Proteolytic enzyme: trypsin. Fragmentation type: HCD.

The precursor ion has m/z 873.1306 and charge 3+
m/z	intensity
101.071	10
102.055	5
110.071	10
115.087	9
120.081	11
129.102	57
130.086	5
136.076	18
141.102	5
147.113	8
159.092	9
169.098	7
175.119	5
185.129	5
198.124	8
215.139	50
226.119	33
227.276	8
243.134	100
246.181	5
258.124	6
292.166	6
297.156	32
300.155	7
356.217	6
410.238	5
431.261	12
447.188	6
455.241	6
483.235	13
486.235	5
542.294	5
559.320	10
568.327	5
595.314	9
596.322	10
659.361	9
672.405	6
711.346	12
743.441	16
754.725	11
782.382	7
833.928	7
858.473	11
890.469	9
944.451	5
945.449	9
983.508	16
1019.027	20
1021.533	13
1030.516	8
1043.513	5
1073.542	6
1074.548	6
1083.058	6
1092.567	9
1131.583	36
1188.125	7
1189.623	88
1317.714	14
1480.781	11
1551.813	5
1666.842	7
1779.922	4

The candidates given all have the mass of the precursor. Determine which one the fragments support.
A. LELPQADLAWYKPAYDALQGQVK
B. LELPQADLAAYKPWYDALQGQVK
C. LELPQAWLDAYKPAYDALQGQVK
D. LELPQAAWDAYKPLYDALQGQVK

The answer is LELPQAWLDAYKPAYDALQGQVK, option C.

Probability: 99%
Matched peaks:
Imm-Q: 101.071
Imm-E: 102.055
y1-H2O: 129.102
y1-NH3: 130.086
Imm-Y: 136.076
int(PA-CO): 141.102
y1: 147.113
Imm-W: 159.092
int(PA): 169.098
int(AL): 185.129
int(PQ-CO): 198.124
a2: 215.139
int(PQ): 226.119
b2: 243.134
y2: 246.181
int(AW): 258.124
int(YK): 292.166
int(PQA): 297.156
int(LDA): 300.155
b3: 356.217
int(LPQA): 410.238
y4: 431.261
int(PAYD): 447.188
int(PQAW): 483.235
int(AWLD): 486.235
y5-NH3: 542.294
y5: 559.320
y11++: 595.314
int(PQAWL): 596.322
y12++: 659.361
y6: 672.405
int(PQAWLD): 711.346
y7: 743.441
y20+++: 754.725
y15++: 833.928
y8: 858.473
y16++: 890.469
y17++: 983.508
y18++: 1019.027
y9: 1021.533
y19++: 1083.058
y10: 1092.567
y20++: 1131.583
y21++: 1188.125
y11: 1189.623
y12: 1317.714
y13: 1480.781
y14: 1551.813
y15: 1666.842
y16: 1779.922